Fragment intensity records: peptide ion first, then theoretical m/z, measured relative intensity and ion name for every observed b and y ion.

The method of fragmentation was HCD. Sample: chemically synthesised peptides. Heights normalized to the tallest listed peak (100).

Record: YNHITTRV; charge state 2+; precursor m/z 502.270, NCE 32
118.086 6 y1+
274.187 4 y2+
278.114 8 b2+
363.716 81 y6++
375.235 10 y3+
415.172 42 b3+
420.738 26 y7++
443.730 8 b7++
476.283 97 y4+
528.257 3 b4+
589.367 100 y5+
726.426 47 y6+
840.469 6 y7+

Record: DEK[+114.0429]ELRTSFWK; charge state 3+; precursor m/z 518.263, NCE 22
147.113 6 y1+
245.077 21 b2+
333.192 1 y2+
412.724 9 y6++
443.225 11 b6++
469.266 49 y7++
487.215 8 b3+
533.788 39 y8++
537.265 2 b8++
567.293 2 y4+
610.799 2 b9++
616.257 11 b4+
654.857 100 y9++
668.340 6 y5+
703.839 6 b10++
719.378 7 y10++
729.341 2 b5+
1220.591 1 b9+

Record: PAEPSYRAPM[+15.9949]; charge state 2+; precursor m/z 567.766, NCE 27
166.053 26 y1+
169.097 35 b2+
263.106 9 y2+
298.140 50 b3+
334.143 2 y3+
370.673 2 y6++
395.193 2 b4+
419.200 15 y7++
483.721 3 y8++
485.243 2 b9++
490.244 4 y4+
653.308 3 y5+
740.340 7 y6+
801.389 2 b7+
837.392 100 y7+
872.426 4 b8+
966.435 22 y8+
969.479 2 b9+
1037.472 11 y9+

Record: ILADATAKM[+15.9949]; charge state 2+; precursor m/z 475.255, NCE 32
166.053 31 y1+
227.175 54 b2+
294.148 37 y2+
298.213 4 b3+
365.185 19 y3+
392.732 10 b8++
413.239 2 b4+
466.233 20 y4+
537.270 25 y5+
652.297 30 y6+
723.334 100 y7+
784.456 11 b8+
836.418 26 y8+

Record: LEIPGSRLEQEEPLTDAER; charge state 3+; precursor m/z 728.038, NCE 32
175.119 5 y1+
243.134 48 b2+
356.218 2 b3+
375.199 9 y3+
401.209 4 y7++
490.226 2 y4+
591.273 6 y5+
704.357 3 y6+
801.410 19 y7+
865.421 5 y15++
913.948 100 y16++
930.453 3 y8+
970.490 15 y17++
1035.011 2 y18++
1059.495 1 y9+
1381.696 1 b12+

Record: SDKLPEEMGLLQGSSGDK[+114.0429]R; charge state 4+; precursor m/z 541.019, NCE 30
175.119 6 y1+
203.066 7 b2+
209.132 2 y2++
226.117 7 y5+++
266.646 1 y3++
271.153 1 b5++
295.156 2 y4++
331.161 8 b3+
335.674 6 b6++
338.672 6 y5++
354.516 2 y9+++
382.188 7 y6++
400.195 11 b7++
410.699 6 y7++
417.257 39 y2+
444.245 32 b4+
465.715 34 b8++
474.728 22 y8++
494.226 8 b9++
531.270 32 y9++
532.284 13 y3+
541.298 36 b5+
550.768 6 b10++
573.277 2 y15+++
587.812 7 y10++
589.305 24 y4+
607.310 6 b11++
616.323 27 y11++
670.341 19 b6+
671.340 6 b12++
676.337 36 y5+
681.843 13 y12++
746.365 5 y13++
763.369 22 y6+
799.383 44 b7+
820.391 100 y7+
859.412 2 y15++
930.424 6 b8+
948.449 34 y8+
987.445 15 b9+
1061.533 6 y9+
1100.529 8 b10+

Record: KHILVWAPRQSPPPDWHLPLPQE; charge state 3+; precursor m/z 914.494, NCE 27
266.161 19 b2+
276.119 3 y2+
373.172 100 y3+
379.245 17 b3+
486.256 4 y4+
492.329 9 b4+
583.309 34 y5+
591.398 13 b5+
658.883 3 b11++
696.393 9 y6+
707.409 2 b12++
713.362 1 y12++
755.936 1 b13++
777.477 5 b6+
833.452 1 y7+
848.514 5 b7+
861.976 11 b15++
947.484 7 y16++
955.015 4 b16++
983.003 5 y17++
1019.531 10 y8+
1023.545 13 b17++
1076.042 12 y18++
1080.087 20 b18++
1125.576 6 y19++
1182.118 10 y20++
1185.155 10 b20++
1231.611 2 y10+
1238.660 10 y21++
1307.190 1 y22++
1425.716 1 y12+

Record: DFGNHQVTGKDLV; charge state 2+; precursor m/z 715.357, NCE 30
118.086 2 y1+
231.170 10 y2+
263.103 9 b2+
320.124 4 b3+
434.167 2 b4+
474.292 4 y4+
498.777 5 y9++
531.314 9 y5+
542.762 16 b10++
555.799 2 y10++
571.226 15 b5+
584.309 6 y11++
600.276 100 b11++
632.361 11 y6+
656.818 43 b12++
657.844 12 y12++
699.284 23 b6+
731.430 6 y7+
798.353 24 b7+
859.488 3 y8+
899.401 13 b8+
956.422 9 b9+
996.547 3 y9+
1084.517 6 b10+
1167.612 2 y11+
1199.544 4 b11+

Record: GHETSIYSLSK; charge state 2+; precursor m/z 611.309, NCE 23
195.088 86 b2+
324.130 43 b3+
582.798 14 y10++
797.440 14 y7+
898.488 57 y8+
1027.531 100 y9+

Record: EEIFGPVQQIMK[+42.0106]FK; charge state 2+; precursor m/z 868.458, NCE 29
147.113 12 y1+
259.092 100 b2+
294.181 25 y2+
372.177 43 b3+
464.287 27 y3+
482.768 2 y7++
519.245 3 b4+
576.266 5 b5+
580.828 36 y9++
595.327 33 y4+
609.339 24 y10++
682.873 28 y11++
708.411 20 y5+
739.415 5 y12++
836.470 28 y6+
964.528 33 y7+
1063.597 9 y8+
1160.650 59 y9+
1217.671 93 y10+
1364.740 36 y11+
1477.824 2 y12+

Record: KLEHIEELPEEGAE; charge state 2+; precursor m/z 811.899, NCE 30
148.060 32 y1+
219.098 18 y2+
242.186 2 b2+
276.119 8 y3+
371.229 3 b3+
405.162 11 y4+
440.232 4 b7++
496.774 11 b8++
508.288 9 b4+
534.204 2 y5+
545.301 9 b9++
609.822 13 b10++
621.372 20 b5+
631.257 59 y6+
674.343 12 b11++
702.854 21 b12++
738.372 15 b13++
744.341 8 y7+
750.414 10 b6+
879.457 27 b7+
992.541 100 b8+
1089.594 3 b9+
1218.636 14 b10+
1347.679 7 b11+
1404.701 3 b12+

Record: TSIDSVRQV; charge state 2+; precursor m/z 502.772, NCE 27
189.087 34 b2+
246.145 2 y2+
302.171 3 b3+
402.246 12 y3+
408.732 11 y7++
417.198 6 b4+
444.233 3 b8++
452.248 2 y8++
501.314 9 y4+
588.346 37 y5+
703.373 100 y6+
759.400 4 b7+
816.457 52 y7+
887.458 2 b8+
903.489 10 y8+

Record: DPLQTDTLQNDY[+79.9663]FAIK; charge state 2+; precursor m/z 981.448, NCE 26
147.113 35 y1+
213.087 40 b2+
260.197 25 y2+
326.171 73 b3+
331.234 29 y3+
454.230 100 b4+
478.302 23 y4+
555.277 57 b5+
596.276 2 y9++
670.304 35 b6+
721.332 26 y5+
771.352 35 b7+
818.866 22 y13++
836.359 22 y6+
875.408 19 y14++
884.436 34 b8+
923.935 24 y15++
950.402 78 y7+
1012.495 21 b9+
1078.460 22 y8+
1126.537 6 b10+
1191.545 42 y9+
1241.564 3 b11+
1292.592 44 y10+
1407.619 53 y11+
1484.594 3 b12+
1508.667 88 y12+
1636.725 3 y13+

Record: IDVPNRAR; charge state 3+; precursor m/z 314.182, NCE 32
175.119 33 y1+
201.632 2 y3++
229.118 6 b2+
246.156 9 y2+
258.654 3 y4++
307.180 100 y5++
348.195 5 b6++
356.714 76 y6++
383.714 4 b7++
402.257 2 y3+
414.228 24 y7++
516.300 5 y4+
613.353 30 y5+